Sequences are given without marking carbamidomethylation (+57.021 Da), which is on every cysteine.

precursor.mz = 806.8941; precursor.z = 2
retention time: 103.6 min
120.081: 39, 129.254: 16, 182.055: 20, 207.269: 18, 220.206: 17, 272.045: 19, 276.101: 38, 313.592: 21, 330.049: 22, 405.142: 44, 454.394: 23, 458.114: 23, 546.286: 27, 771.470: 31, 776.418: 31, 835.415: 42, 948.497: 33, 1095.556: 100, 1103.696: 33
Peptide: M[Oxidation]QEIFLCSISNVR (90%)
Modified residues: oxidation on M1
Molecular formula: C68H113N19O22S2
Monoisotopic mass: 1611.7749 Da
Intensity explained: 50%
Bonds covered: 5 of 12
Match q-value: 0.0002
Source protein: Biotin synthase (bioB, O25956)
Position in protein: 1-13
Organism: Helicobacter pylori
Interpreted peaks: imm(F) = 120.081, b2 = 276.101, b3 = 405.142, y7 = 835.415, y8 = 948.497, y9 = 1095.556

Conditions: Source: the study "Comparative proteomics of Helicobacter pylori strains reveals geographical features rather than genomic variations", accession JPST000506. The digestion used trypsin.